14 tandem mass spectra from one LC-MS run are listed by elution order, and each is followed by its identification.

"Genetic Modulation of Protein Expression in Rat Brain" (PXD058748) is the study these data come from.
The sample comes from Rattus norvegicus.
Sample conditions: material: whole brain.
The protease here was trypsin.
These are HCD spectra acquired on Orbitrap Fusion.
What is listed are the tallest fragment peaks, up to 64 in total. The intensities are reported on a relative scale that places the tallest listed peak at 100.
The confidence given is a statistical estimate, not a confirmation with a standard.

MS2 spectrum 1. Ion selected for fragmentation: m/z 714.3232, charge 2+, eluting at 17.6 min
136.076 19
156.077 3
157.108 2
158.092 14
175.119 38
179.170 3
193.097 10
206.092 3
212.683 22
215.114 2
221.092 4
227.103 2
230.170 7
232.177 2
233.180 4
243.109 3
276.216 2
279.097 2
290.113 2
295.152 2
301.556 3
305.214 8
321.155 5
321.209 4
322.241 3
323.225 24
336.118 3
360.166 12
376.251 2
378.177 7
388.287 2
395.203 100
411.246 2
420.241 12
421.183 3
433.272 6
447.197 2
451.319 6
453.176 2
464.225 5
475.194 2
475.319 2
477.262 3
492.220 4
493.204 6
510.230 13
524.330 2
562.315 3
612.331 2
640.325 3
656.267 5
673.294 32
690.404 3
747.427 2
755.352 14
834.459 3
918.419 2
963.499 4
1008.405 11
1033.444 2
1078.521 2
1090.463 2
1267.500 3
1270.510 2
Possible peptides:
  (tmtpro)-DGYDYDGYR (99%)
Measured neutral mass: 1426.632 Da
Identified fragments: 175.119 y1 +R; 395.203 y3 +GY; 510.230 y4 +D; 673.294 y5 +Y; 1008.405 y8 +GYD; 420.241 b1 +(tmtpro)-D; 477.262 b2 +G; 640.325 b3 +Y; 755.352 b4 +D; 918.419 b5 +Y; 1033.444 b6 +D; 1090.463 b7 +G; 157.108 y1-H2O; 158.092 y1-NH3; 321.155 y2-NH3; 378.177 y3-NH3; 492.220 y4-H2O; 493.204 y4-NH3; 656.267 y5-NH3; 612.331 a3; 193.097 internal-GY-CO; 221.092 internal-GY; 279.097 internal-YD; 336.118 internal-GYD; 136.076 Y immonium; 305.214 intact tag

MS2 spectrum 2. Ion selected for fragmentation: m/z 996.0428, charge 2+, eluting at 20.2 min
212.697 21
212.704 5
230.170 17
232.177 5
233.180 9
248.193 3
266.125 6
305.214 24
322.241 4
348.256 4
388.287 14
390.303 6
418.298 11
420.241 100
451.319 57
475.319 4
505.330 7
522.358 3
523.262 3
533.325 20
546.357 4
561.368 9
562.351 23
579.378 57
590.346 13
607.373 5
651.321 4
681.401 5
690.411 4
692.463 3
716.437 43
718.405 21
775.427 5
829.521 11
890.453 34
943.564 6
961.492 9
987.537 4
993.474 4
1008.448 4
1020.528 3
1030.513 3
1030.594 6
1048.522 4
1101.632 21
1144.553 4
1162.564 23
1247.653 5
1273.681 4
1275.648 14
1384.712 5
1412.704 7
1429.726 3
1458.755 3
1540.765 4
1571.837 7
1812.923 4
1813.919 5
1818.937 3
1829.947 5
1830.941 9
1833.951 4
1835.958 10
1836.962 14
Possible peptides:
  (tmtpro)-DIGQGDASNLHQK(tmtpro) (99%)
Measured neutral mass: 1990.071 Da
Identified fragments: 451.319 y1 +K(tmtpro); 579.378 y2 +Q; 716.437 y3 +H; 829.521 y4 +L; 943.564 y5 +N; 1030.594 y6 +S; 1101.632 y7 +A; 1273.681 y9 +GD; 1458.755 y11 +GQ; 1571.837 y12 +I; 420.241 b1 +(tmtpro)-D; 533.325 b2 +I; 590.346 b3 +G; 718.405 b4 +Q; 775.427 b5 +G; 890.453 b6 +D; 961.492 b7 +A; 1048.522 b8 +S; 1162.564 b9 +N; 1275.648 b10 +L; 1412.704 b11 +H; 1540.765 b12 +Q; 561.368 y2-H2O; 1384.712 y10-NH3; 1030.513 b8-H2O; 1144.553 b9-H2O; 505.330 a2; 562.351 a3; 690.411 a4; 1020.528 a8; 1247.653 a10; 987.537 precursor-NH3^2; 266.125 internal-HQ; 305.214 intact tag

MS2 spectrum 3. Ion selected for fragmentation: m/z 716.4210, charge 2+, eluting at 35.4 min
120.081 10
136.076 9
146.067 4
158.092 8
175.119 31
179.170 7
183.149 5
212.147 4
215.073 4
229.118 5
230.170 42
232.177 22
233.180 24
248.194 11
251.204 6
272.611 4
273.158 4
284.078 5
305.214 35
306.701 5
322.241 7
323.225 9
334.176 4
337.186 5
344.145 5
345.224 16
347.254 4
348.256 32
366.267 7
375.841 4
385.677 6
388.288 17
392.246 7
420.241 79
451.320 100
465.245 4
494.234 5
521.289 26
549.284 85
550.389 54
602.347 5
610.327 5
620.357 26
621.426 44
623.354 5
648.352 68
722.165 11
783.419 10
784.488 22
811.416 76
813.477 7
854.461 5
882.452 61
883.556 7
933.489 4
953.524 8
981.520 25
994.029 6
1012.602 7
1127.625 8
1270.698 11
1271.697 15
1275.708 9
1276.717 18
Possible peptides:
  (tmtpro)-DEVYAVK(tmtpro) (99%)
Measured neutral mass: 1430.827 Da
Identified fragments: 451.320 y1 +K(tmtpro); 550.389 y2 +V; 621.426 y3 +A; 784.488 y4 +Y; 883.556 y5 +V; 1012.602 y6 +E; 420.241 b1 +(tmtpro)-D; 549.284 b2 +E; 648.352 b3 +V; 811.416 b4 +Y; 882.452 b5 +A; 981.520 b6 +V; 392.246 a1; 521.289 a2; 620.357 a3; 783.419 a4; 854.461 a5; 953.524 a6; 229.118 internal-EV; 334.176 internal-VYA; 136.076 Y immonium; 305.214 intact tag

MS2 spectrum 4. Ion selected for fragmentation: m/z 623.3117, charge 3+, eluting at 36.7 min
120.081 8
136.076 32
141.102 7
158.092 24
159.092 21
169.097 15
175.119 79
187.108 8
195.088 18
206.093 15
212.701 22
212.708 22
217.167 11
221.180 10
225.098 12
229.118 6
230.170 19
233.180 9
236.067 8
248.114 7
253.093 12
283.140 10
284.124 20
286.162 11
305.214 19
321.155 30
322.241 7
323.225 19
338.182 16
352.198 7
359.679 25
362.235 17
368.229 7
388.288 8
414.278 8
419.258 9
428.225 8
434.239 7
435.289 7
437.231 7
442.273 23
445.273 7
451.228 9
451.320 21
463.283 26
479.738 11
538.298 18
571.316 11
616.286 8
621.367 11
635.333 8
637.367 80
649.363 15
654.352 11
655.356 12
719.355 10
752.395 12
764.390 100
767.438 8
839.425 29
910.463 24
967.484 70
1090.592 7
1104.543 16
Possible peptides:
  (tmtpro)-GTWDHGASDVSLYR (99%)
Measured neutral mass: 1866.913 Da
Identified fragments: 175.119 y1 +R; 338.182 y2 +Y; 538.298 y4 +SL; 637.367 y5 +V; 752.395 y6 +D; 839.425 y7 +S; 910.463 y8 +A; 967.484 y9 +G; 1104.543 y10 +H; 362.235 b1 +(tmtpro)-G; 463.283 b2 +T; 649.363 b3 +W; 764.390 b4 +D; 451.228 b5^2 +H; 479.738 b6^2 +G; 616.286 b9^2 +ASD; 158.092 y1-NH3; 321.155 y2-NH3; 434.239 y3-NH3; 445.273 b2-H2O; 435.289 a2; 621.367 a3; 169.097 internal-VS-H2O; 187.108 internal-VS; 195.088 internal-HG; 225.098 internal-DH-CO; 253.093 internal-DH; 136.076 Y immonium; 159.092 W immonium; 305.214 intact tag

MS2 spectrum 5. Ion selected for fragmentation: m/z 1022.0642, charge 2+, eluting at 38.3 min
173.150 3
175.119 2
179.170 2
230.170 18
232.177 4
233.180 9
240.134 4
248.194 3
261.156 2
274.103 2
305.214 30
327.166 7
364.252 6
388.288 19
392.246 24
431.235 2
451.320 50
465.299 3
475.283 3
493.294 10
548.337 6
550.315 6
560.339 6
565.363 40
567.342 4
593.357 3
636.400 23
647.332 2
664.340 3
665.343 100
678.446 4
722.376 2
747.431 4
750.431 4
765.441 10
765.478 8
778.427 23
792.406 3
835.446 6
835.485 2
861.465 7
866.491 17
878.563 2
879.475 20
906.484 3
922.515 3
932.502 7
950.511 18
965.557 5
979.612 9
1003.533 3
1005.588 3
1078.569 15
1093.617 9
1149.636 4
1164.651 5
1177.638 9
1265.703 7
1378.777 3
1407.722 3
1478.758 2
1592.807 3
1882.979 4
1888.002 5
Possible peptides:
  (tmtpro)-STGDITAAGVTEANK(tmtpro) (99%)
Measured neutral mass: 2042.114 Da
Identified fragments: 451.320 y1 +K(tmtpro); 565.363 y2 +N; 636.400 y3 +A; 765.441 y4 +E; 866.491 y5 +T; 965.557 y6 +V; 1093.617 y8 +AG; 1164.651 y9 +A; 1265.703 y10 +T; 1378.777 y11 +I; 392.246 b1 +(tmtpro)-S; 493.294 b2 +T; 550.315 b3 +G; 665.343 b4 +D; 778.427 b5 +I; 879.475 b6 +T; 950.511 b7 +A; 1078.569 b9 +AG; 1177.638 b10 +V; 1407.722 b12 +TE; 1478.758 b13 +A; 1592.807 b14 +N; 548.337 y2-NH3; 747.431 y4-H2O; 475.283 b2-H2O; 647.332 b4-H2O; 861.465 b6-H2O; 932.502 b7-H2O; 1003.533 b8-H2O; 364.252 a1; 465.299 a2; 750.431 a5; 922.515 a7; 1149.636 a10; 274.103 internal-TGD; 305.214 intact tag

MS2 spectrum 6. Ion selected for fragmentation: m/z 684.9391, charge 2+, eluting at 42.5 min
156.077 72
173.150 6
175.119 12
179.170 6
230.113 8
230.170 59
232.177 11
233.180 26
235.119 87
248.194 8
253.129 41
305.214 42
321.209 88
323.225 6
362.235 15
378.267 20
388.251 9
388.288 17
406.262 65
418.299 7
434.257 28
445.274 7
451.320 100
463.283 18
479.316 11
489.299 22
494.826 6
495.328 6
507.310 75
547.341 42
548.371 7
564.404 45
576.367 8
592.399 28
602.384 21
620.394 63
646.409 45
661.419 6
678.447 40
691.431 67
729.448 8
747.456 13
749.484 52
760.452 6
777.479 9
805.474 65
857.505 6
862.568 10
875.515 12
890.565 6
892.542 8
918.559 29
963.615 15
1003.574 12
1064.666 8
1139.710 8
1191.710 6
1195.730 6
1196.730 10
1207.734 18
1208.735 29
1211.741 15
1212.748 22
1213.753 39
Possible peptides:
  (tmtpro)-TTIANLK(tmtpro) (99%)
Measured neutral mass: 1367.864 Da
Identified fragments: 451.320 y1 +K(tmtpro); 564.404 y2 +L; 678.447 y3 +N; 749.484 y4 +A; 862.568 y5 +I; 963.615 y6 +T; 406.262 b1 +(tmtpro)-T; 507.310 b2 +T; 620.394 b3 +I; 691.431 b4 +A; 805.474 b5 +N; 918.559 b6 +L; 661.419 y3-NH3; 489.299 b2-H2O; 602.384 b3-H2O; 378.267 a1; 479.316 a2; 592.399 a3; 777.479 a5; 890.565 a6; 305.214 intact tag

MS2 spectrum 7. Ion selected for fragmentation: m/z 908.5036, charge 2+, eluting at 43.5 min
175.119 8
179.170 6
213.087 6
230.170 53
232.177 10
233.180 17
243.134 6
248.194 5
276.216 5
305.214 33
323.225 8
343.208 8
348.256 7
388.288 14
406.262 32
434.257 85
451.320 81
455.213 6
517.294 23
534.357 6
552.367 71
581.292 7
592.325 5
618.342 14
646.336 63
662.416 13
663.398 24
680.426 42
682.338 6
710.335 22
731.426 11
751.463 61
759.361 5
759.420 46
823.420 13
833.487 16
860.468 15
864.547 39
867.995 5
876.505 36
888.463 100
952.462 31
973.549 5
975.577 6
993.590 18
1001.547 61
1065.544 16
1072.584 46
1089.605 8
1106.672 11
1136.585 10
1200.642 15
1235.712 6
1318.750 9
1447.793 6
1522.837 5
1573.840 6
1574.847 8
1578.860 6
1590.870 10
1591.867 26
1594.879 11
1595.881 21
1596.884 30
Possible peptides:
  (tmtpro)-EM(ox)ELELAQTK(tmtpro) (99%)
Measured neutral mass: 1814.993 Da
Identified fragments: 451.320 y1 +K(tmtpro); 552.367 y2 +T; 680.426 y3 +Q; 751.463 y4 +A; 864.547 y5 +L; 993.590 y6 +E; 1106.672 y7 +L; 1235.712 y8 +E; 434.257 b1 +(tmtpro)-E; 581.292 b2 +M(ox); 710.335 b3 +E; 823.420 b4 +L; 952.462 b5 +E; 1065.544 b6 +L; 1136.585 b7 +A; 534.357 y2-H2O; 662.416 y3-H2O; 663.398 y3-NH3; 975.577 y6-H2O; 1318.750 y9-CH4SO; 517.294 b2-CH4SO; 646.336 b3-CH4SO; 759.420 b4-CH4SO; 888.463 b5-CH4SO; 1001.547 b6-CH4SO; 1072.584 b7-CH4SO; 1200.642 b8-CH4SO; 406.262 a1; 682.338 a3; 876.505 precursor-CH4SO^2; 243.134 internal-EL; 305.214 intact tag

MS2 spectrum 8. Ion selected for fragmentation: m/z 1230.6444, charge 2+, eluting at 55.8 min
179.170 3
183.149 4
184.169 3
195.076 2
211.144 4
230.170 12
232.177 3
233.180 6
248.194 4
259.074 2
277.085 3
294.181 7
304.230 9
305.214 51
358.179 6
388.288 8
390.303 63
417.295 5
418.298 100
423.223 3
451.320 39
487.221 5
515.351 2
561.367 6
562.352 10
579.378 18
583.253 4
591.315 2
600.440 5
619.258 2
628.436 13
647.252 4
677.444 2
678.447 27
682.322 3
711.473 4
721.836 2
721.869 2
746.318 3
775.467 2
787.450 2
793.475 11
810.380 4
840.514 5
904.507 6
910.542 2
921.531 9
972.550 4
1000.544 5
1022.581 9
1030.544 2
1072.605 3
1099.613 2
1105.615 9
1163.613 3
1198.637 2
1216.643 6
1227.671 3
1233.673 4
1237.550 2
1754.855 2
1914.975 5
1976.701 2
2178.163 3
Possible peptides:
  (tmtpro)-LPLM(ox)EC(cam)VQM(ox)TQDVQK(tmtpro) (99%)
Measured neutral mass: 2459.274 Da
Identified fragments: 451.320 y1 +K(tmtpro); 579.378 y2 +Q; 678.447 y3 +V; 793.475 y4 +D; 921.531 y5 +Q; 1022.581 y6 +T; 418.298 b1 +(tmtpro)-L; 515.351 b2 +P; 628.436 b3 +L; 775.467 b4 +M(ox); 904.507 b5 +E; 1163.613 b7 +C(cam)V; 561.367 y2-H2O; 562.352 y2-NH3; 1105.615 y7-CH4SO; 1233.673 y8-CH4SO; 711.473 b4-CH4SO; 840.514 b5-CH4SO; 1000.544 b6-CH4SO; 1099.613 b7-CH4SO; 1227.671 b8-CH4SO; 390.303 a1; 600.440 a3; 1198.637 precursor-CH4SO^2; 183.149 internal-PL-CO; 211.144 internal-PL; 259.074 internal-M(ox)E-H2O; 277.085 internal-M(ox)E; 358.179 internal-PLM(ox); 487.221 internal-PLM(ox)E; 647.252 internal-PLM(ox)EC(cam); 746.318 internal-PLM(ox)EC(cam)V; 305.214 intact tag

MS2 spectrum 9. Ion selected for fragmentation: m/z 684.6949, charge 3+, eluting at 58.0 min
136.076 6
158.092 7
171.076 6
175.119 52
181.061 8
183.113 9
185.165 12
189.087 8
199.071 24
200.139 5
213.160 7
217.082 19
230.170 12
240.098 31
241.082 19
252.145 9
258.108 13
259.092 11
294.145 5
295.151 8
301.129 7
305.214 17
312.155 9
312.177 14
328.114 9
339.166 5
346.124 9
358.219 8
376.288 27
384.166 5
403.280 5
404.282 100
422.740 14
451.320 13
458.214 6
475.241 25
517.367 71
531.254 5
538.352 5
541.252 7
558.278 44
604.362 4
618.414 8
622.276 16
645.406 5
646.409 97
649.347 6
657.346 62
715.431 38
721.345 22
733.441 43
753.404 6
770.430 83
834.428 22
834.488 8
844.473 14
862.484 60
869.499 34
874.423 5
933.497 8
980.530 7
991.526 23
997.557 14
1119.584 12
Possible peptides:
  (tmtpro)-VLESEEQVLVM(ox)YHR (99%)
Measured neutral mass: 2051.063 Da
Identified fragments: 175.119 y1 +R; 312.177 y2 +H; 475.241 y3 +Y; 622.276 y4 +M(ox); 721.345 y5 +V; 834.428 y6 +L; 933.497 y7 +V; 404.282 b1 +(tmtpro)-V; 517.367 b2 +L; 646.409 b3 +E; 733.441 b4 +S; 862.484 b5 +E; 991.526 b6 +E; 1119.584 b7 +Q; 158.092 y1-NH3; 295.151 y2-NH3; 458.214 y3-NH3; 558.278 y4-CH4SO; 657.346 y5-CH4SO; 770.430 y6-CH4SO; 869.499 y7-CH4SO; 997.557 y8-CH4SO; 715.431 b4-H2O; 844.473 b5-H2O; 376.288 a1; 618.414 a3; 834.488 a5; 185.165 internal-VL-CO; 189.087 internal-ES-CO; 199.071 internal-ES-H2O; 213.160 internal-VL; 217.082 internal-ES; 240.098 internal-EQ-H2O; 241.082 internal-EE-H2O; 258.108 internal-EQ; 259.092 internal-EE; 301.129 internal-YH; 328.114 internal-ESE-H2O; 346.124 internal-ESE; 136.076 Y immonium; 305.214 intact tag

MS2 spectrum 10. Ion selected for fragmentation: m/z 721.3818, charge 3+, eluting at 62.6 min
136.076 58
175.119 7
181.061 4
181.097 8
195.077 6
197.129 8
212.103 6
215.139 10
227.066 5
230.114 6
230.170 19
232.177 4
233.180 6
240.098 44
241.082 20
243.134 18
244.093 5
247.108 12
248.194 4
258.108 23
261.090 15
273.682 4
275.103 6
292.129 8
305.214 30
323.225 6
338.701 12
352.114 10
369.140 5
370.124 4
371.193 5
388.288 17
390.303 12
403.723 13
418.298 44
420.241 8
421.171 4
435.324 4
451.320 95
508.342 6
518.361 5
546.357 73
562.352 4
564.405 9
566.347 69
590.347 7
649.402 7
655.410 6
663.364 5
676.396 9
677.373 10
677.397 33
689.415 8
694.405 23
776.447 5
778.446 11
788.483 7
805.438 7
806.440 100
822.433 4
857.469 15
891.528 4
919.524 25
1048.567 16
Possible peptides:
  (tmtpro)-LQMELEQEYQDK(tmtpro) (99%)
Measured neutral mass: 2161.124 Da
Identified fragments: 451.320 y1 +K(tmtpro); 566.347 y2 +D; 694.405 y3 +Q; 857.469 y4 +Y; 418.298 b1 +(tmtpro)-L; 546.357 b2 +Q; 677.397 b3 +M; 806.440 b4 +E; 919.524 b5 +L; 1048.567 b6 +E; 676.396 y3-H2O; 677.373 y3-NH3; 338.701 y3-H2O^2; 390.303 a1; 518.361 a2; 649.402 a3; 778.446 a4; 891.528 a5; 215.139 internal-EL-CO; 230.114 internal-EQ-CO; 240.098 internal-EQ-H2O; 243.134 internal-EL; 244.093 internal-QD; 258.108 internal-EQ; 261.090 internal-ME; 292.129 internal-YQ; 371.193 internal-LEQ; 421.171 internal-QEY; 136.076 Y immonium; 305.214 intact tag
Likely co-fragmented peptide: (tmtpro)-DGLVVFGK(tmtpro)/2 at m/z 721.95, with 508.342 y2; 590.347 b3; 655.410 y3; 689.415 b4; 788.483 b5

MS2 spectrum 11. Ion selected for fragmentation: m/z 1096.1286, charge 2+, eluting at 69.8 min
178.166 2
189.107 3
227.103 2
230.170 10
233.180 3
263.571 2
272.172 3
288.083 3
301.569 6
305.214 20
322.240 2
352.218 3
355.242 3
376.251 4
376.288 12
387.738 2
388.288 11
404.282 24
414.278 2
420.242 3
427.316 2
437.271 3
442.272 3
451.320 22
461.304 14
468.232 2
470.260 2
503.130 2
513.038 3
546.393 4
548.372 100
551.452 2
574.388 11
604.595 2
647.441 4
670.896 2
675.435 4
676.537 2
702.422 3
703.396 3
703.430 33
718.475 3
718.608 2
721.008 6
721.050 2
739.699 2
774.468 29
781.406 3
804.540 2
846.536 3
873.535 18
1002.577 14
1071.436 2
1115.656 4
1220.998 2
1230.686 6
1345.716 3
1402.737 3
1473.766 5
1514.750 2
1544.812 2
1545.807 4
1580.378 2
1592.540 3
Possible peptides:
  (tmtpro)-VGLEAVELDDGAAVPK(tmtpro) (99%)
Measured neutral mass: 2190.243 Da
Identified fragments: 451.320 y1 +K(tmtpro); 548.372 y2 +P; 647.441 y3 +V; 718.475 y4 +A; 846.536 y6 +GA; 404.282 b1 +(tmtpro)-V; 461.304 b2 +G; 574.388 b3 +L; 703.430 b4 +E; 774.468 b5 +A; 873.535 b6 +V; 1002.577 b7 +E; 1115.656 b8 +L; 1230.686 b9 +D; 1345.716 b10 +D; 1402.737 b11 +G; 1473.766 b12 +A; 1544.812 b13 +A; 376.288 a1; 546.393 a3; 675.435 a4; 288.083 internal-DDG; 305.214 intact tag; 1545.807 b13 iso1

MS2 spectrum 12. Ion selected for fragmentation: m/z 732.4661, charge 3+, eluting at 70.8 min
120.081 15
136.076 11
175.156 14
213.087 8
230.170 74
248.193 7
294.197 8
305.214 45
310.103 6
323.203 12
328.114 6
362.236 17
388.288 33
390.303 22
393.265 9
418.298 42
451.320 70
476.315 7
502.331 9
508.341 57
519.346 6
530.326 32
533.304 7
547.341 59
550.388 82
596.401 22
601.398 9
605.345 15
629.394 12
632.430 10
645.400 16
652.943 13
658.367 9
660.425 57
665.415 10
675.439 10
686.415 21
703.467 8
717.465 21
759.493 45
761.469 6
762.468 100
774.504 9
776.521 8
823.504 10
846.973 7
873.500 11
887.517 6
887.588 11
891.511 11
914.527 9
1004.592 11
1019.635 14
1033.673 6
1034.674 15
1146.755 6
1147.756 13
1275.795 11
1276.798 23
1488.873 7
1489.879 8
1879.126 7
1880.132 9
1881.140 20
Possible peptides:
  (tmtpro)-LELVK(tmtpro)LEPDVK(tmtpro) (99%)
Measured neutral mass: 2194.376 Da
Identified fragments: 451.320 y1 +K(tmtpro); 550.388 y2 +V; 665.415 y3 +D; 762.468 y4 +P; 891.511 y5 +E; 1004.592 y6 +L; 418.298 b1 +(tmtpro)-L; 547.341 b2 +E; 660.425 b3 +L; 759.493 b4 +V; 596.401 b5^2 +K(tmtpro); 652.943 b6^2 +L; 717.465 b7^2 +E; 823.504 b9^2 +PD; 873.500 y5-H2O; 390.303 a1; 519.346 a2; 632.430 a3; 213.087 internal-PD; 675.439 internal-K(tmtpro)LE; 774.504 internal-ELVK(tmtpro); 305.214 intact tag

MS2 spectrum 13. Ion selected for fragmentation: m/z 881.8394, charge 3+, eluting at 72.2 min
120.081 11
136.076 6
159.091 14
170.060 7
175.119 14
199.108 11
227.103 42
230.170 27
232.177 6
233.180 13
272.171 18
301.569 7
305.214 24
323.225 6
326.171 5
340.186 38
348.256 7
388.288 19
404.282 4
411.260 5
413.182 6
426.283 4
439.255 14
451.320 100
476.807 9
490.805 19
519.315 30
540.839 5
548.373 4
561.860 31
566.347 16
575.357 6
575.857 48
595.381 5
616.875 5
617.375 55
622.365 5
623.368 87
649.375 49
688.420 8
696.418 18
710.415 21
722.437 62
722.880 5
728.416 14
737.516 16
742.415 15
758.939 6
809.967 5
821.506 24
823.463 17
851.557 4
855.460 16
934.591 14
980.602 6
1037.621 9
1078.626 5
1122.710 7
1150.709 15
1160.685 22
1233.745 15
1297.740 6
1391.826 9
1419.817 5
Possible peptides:
  (tmtpro)-K(tmtpro)NEGLM(ox)WPELVVGDK(tmtpro) (99%)
Measured neutral mass: 2642.496 Da
Identified fragments: 451.320 y1 +K(tmtpro); 566.347 y2 +D; 623.368 y3 +G; 722.437 y4 +V; 821.506 y5 +V; 411.260 y5^2; 934.591 y6 +L; 1160.685 y8 +PE; 737.516 b1 +(tmtpro)-K(tmtpro); 851.557 b2 +N; 426.283 b2^2; 980.602 b3 +E; 490.805 b3^2; 1037.621 b4 +G; 519.315 b4^2; 1150.709 b5 +L; 575.857 b5^2; 1297.740 b6 +M(ox); 649.375 b6^2; 742.415 b7^2 +W; 855.460 b9^2 +PE; 1233.745 b6-CH4SO; 1419.817 b7-CH4SO; 1122.710 a5; 199.108 internal-PE-CO; 227.103 internal-PE; 340.186 internal-PEL; 413.182 internal-WPE; 439.255 internal-PELV; 159.091 W immonium; 305.214 intact tag

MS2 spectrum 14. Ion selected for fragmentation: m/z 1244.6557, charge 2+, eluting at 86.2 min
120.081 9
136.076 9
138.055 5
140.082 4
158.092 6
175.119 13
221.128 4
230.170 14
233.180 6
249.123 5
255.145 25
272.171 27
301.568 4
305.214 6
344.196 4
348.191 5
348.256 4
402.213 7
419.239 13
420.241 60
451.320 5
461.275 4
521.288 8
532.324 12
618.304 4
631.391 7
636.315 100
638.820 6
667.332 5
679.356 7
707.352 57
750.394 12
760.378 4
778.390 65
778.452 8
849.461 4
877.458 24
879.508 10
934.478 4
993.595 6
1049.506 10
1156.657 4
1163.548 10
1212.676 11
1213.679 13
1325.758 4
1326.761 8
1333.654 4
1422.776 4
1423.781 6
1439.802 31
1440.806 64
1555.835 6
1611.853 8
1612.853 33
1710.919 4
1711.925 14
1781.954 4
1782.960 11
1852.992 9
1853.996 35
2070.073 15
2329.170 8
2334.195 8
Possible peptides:
  (tmtpro)-DTDAAVGDNIGYITFVLFPR (99%)
Measured neutral mass: 2487.297 Da
Identified fragments: 175.119 y1 +R; 272.171 y2 +P; 419.239 y3 +F; 532.324 y4 +L; 631.391 y5 +V; 778.452 y6 +F; 879.508 y7 +T; 1212.676 y10 +GYI; 1325.758 y11 +I; 1439.802 y12 +N; 1611.853 y14 +GD; 1710.919 y15 +V; 1781.954 y16 +A; 1852.992 y17 +A; 420.241 b1 +(tmtpro)-D; 521.288 b2 +T; 636.315 b3 +D; 707.352 b4 +A; 778.390 b5 +A; 877.458 b6 +V; 934.478 b7 +G; 1049.506 b8 +D; 1163.548 b9 +N; 1333.654 b11 +IG; 2070.073 b17; 158.092 y1-NH3; 255.145 y2-NH3; 402.213 y3-NH3; 1422.776 y12-NH3; 618.304 b3-H2O; 760.378 b5-H2O; 679.356 a4; 750.394 a5; 849.461 a6; 221.128 internal-TF-CO; 249.123 internal-TF; 348.191 internal-TFV; 461.275 internal-ITFV; 120.081 F immonium; 136.076 Y immonium; 305.214 intact tag; 1213.679 y10 iso1; 1423.781 y12-NH3 iso1